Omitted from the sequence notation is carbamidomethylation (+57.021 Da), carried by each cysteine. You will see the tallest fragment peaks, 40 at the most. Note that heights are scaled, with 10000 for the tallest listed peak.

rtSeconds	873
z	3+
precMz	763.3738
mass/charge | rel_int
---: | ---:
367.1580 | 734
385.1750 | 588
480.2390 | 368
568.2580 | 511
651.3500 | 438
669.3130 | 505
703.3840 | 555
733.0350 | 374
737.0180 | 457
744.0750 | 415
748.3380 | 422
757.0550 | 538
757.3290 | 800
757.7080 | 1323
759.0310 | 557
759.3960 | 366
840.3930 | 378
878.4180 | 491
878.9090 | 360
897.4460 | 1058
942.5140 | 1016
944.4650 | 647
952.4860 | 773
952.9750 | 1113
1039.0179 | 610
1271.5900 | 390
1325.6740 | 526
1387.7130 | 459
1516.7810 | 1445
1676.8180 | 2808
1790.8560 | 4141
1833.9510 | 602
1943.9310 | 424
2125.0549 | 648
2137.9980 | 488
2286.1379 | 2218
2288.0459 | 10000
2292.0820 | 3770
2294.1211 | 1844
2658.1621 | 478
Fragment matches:
367.1580,b4-18
385.1750,b4
480.2390,b5-18
651.3500,y12^2+
703.3840,y5
757.7080,precursor-17^3+
942.5140,y8
952.4860,y17^2+
1516.7810,y14
1676.8180,y15
1790.8560,y16
First choice: [-18.0106]-ETATLNCQSSGSKPAAQLTWR (confidence 0.35); another sequence or form (confidence 0.65)
Measured neutral mass: 2287.100 Da

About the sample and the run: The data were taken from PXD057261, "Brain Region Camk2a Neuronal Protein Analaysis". Biological source: Mus musculus. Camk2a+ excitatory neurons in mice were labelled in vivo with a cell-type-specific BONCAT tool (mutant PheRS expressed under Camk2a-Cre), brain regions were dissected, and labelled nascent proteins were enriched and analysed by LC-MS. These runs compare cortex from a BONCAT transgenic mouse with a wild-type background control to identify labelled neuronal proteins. The sample: extract: BONCAT-labelled protein enrichment (DBCO beads). Protease for the digest: trypsin. The instrument was timsTOF Pro.